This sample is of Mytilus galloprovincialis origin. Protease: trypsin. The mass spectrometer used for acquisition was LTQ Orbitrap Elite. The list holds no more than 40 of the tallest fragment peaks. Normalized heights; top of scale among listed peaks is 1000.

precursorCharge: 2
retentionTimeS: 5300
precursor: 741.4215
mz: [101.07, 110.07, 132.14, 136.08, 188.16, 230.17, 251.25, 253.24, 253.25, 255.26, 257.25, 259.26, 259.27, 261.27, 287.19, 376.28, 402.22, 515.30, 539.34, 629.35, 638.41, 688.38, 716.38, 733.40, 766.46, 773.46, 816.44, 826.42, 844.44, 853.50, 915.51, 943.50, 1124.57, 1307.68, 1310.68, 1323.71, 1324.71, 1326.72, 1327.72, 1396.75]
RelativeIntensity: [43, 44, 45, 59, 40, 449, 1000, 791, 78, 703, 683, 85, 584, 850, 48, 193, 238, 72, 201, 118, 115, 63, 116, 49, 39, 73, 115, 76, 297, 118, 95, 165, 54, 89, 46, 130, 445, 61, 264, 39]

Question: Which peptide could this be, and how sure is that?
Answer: (tmt)-GDLNSQVYK(tmt) (0.99)

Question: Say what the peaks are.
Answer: 101.07 is Q immonium | 136.08 is Y immonium | 230.17 is tag ion | 287.19 is b1+ | 376.28 is y1+ | 402.22 is b2+ | 515.30 is b3+ | 539.34 is y2+ | 629.35 is b4+ | 638.41 is y3+ | 688.38 is a5+ | 716.38 is b5+ | 766.46 is y4+ | 816.44 is a6+ | 826.42 is b6-H2O+ | 844.44 is b6+ | 853.50 is y5+ | 915.51 is a7+ | 943.50 is b7+

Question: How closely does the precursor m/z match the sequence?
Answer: Compared with the calculated m/z (741.4218), the error amounts to -0.5 ppm.

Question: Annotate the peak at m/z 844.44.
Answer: m/z 844.44, ion b6+, the first 6 residues (GDLNSQ), charge 1+.

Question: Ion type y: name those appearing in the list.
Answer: y1, y2, y3, y4 and y5.